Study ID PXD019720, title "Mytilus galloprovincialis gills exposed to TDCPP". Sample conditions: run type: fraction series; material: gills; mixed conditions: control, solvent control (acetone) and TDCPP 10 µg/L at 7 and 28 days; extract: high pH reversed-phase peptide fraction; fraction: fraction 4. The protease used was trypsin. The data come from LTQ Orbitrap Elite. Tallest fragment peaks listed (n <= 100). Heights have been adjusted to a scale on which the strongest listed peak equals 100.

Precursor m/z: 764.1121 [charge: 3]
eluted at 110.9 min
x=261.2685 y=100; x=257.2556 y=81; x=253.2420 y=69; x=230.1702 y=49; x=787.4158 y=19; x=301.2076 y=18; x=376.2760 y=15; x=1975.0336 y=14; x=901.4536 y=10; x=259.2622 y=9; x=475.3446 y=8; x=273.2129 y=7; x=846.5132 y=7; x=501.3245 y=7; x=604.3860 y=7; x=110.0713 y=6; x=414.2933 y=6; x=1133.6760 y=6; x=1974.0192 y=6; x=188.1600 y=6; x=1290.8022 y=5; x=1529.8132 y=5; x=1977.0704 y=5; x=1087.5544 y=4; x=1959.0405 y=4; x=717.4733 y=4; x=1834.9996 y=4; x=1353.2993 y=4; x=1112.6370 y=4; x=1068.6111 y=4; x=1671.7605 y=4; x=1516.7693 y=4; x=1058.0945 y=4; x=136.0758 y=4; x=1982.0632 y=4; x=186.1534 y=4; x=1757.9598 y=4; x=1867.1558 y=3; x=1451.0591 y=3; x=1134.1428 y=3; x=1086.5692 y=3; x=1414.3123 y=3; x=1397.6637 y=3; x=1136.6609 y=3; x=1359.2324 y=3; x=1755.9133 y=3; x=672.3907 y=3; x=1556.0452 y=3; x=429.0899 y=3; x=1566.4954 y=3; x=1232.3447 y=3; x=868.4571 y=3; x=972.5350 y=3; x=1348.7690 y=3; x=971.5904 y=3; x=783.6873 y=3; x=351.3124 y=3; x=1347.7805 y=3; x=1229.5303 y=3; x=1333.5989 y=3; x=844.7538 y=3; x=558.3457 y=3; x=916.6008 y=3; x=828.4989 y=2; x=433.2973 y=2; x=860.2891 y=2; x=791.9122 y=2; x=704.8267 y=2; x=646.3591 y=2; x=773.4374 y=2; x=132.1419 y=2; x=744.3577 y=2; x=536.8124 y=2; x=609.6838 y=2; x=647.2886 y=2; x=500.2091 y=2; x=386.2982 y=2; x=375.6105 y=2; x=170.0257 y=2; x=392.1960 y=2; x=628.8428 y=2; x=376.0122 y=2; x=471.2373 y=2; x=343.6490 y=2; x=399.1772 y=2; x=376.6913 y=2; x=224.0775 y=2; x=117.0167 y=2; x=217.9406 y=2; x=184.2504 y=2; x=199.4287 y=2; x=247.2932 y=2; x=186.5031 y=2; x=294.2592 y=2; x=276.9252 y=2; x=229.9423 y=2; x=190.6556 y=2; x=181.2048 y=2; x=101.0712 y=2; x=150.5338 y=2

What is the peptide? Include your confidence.
(tmt)-ALSGNDNVSK(tmt)ELEVK(tmt) [99%]

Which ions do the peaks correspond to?
- 230.1702: tag ion
- 273.2129: a1
- 301.2076: b1
- 376.2760: y1
- 386.2982: a2
- 414.2933: b2
- 475.3446: y2
- 501.3245: b3
- 558.3457: b4
- 604.3860: y3
- 672.3907: b5
- 717.4733: y4
- 787.4158: b6
- 828.4989: y5-H2O
- 846.5132: y5
- 901.4536: b7
- 1087.5544: b9
- 1290.8022: y7

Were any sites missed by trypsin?
Missed cleavage count: 1; located after K10.